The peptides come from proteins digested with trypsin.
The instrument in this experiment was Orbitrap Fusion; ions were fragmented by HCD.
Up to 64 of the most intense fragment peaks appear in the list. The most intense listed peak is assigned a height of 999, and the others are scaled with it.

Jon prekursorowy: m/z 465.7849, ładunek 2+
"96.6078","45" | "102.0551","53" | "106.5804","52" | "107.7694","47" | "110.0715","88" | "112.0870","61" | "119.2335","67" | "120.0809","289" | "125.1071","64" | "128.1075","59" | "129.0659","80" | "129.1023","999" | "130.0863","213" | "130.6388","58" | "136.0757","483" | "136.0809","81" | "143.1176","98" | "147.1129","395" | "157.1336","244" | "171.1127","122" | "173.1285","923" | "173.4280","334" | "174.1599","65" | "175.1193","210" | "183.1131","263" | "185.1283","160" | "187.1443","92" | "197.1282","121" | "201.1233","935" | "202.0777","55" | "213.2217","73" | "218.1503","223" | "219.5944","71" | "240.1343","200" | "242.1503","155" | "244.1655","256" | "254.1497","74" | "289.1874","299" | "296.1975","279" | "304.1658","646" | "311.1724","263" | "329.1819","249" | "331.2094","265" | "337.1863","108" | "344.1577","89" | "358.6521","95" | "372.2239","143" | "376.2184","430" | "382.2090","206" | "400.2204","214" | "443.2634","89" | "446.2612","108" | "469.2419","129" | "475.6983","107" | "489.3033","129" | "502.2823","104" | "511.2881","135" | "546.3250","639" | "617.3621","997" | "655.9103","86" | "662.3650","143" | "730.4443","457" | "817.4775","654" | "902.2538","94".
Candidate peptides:
1. ISLAGLSAAK 99%
Formula: C41H75N11O13
Error: +0.7 ppm
Bonds covered: 9 of 9
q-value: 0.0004
Measured neutral mass: 929.555 Da
Order not fixed by the main ion series: none
Labelled peaks:
y1: 147.1129
y2: 218.1503
y3: 289.1874
y4: 376.2184
y5: 489.3033
y6: 546.3250
y7: 617.3621
y8: 730.4443
y9: 817.4775
b2: 201.1233
y1-H2O: 129.1023
y1-NH3: 130.0863
b2-H2O: 183.1131
b3-H2O: 296.1975
a2: 173.1285
int. AG: 129.0659
int. GL-CO: 143.1176
int. LA-CO: 157.1336
int. GL: 171.1127
int. LA: 185.1283
int. LAG: 242.1503
int. SLAG: 329.1819